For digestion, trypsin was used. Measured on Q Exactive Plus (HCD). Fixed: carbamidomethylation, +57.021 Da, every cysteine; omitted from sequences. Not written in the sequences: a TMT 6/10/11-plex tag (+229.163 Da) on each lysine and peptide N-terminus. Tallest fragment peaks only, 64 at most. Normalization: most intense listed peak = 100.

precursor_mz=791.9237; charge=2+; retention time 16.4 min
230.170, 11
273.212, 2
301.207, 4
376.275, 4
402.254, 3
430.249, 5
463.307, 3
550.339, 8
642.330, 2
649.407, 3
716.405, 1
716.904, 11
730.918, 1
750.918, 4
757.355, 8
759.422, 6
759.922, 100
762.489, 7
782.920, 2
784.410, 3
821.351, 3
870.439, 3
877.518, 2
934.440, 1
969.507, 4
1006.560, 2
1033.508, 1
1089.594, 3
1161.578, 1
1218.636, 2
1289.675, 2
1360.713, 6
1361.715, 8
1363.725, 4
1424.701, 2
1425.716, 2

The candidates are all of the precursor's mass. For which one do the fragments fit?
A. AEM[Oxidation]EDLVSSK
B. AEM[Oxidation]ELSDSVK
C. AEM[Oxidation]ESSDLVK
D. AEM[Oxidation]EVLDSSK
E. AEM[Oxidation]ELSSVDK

Selected: A, AEM[Oxidation]EDLVSSK.

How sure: 0.99
Marked peaks:
* 230.17 = tag ion
* 273.21 = a1
* 301.21 = b1
* 376.28 = y1
* 402.25 = a2
* 430.25 = b2
* 463.31 = y2
* 550.34 = y3
* 642.33 = b4-CH4SO
* 649.41 = y4
* 757.36 = b5-CH4SO
* 759.92 = precursor-CH4SO++
* 762.49 = y5
* 782.92 = precursor-H2O++
* 821.35 = b5
* 870.44 = b6-CH4SO
* 877.52 = y6
* 934.44 = b6
* 969.51 = b7-CH4SO
* 1006.56 = y7
* 1033.51 = b7
* 1089.59 = y8-CH4SO
* 1218.64 = y9-CH4SO